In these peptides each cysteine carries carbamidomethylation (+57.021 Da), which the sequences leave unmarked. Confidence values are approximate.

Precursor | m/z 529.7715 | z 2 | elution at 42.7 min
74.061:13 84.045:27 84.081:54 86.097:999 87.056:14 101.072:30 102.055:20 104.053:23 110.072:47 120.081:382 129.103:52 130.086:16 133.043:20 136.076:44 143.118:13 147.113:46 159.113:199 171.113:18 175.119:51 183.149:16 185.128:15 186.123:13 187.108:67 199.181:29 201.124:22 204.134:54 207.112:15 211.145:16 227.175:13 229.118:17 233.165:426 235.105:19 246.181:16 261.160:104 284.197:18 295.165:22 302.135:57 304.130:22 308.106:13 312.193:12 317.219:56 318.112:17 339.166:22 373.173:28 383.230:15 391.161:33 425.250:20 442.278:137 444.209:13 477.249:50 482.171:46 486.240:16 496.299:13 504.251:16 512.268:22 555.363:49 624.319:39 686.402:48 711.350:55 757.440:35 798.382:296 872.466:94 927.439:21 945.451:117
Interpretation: IFSSFCIGK
Estimated probability: 0.99
Mods: only the fixed ones
Formula: C49H75N11O13S
Calculated mass: 1057.5267 Da
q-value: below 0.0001
Protein's organism: Photorhabdus laumondii
Observed mass: 1057.528 Da
Order not shown by the fragments: none
Annotation: 147.113 (y1 +K); 204.134 (y2 +G); 317.219 (y3 +I); 477.249 (y4 +C); 624.319 (y5 +F); 711.350 (y6 +S); 798.382 (y7 +S); 945.451 (y8 +F); 261.160 (b2 +IF); 129.103 (y1-H2O); 130.086 (y1-NH3); 186.123 (y2-H2O); 187.108 (y2-NH3); 927.439 (y8-H2O); 233.165 (a2); 143.118 (internal IG-CO); 171.113 (internal IG); 207.112 (internal FS-CO); 235.105 (internal FS); 308.106 (internal FC); 482.171 (internal SSFC); 84.081 (K-NH3 immonium); 86.097 (L/I immonium); 120.081 (F immonium); 133.043 (C(cam) immonium)

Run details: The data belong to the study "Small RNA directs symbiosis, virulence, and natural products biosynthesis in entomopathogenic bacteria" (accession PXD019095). The sample was prepared from Photorhabdus laumondii. Digestion of the proteins employed trypsin. Recorded on Q Exactive.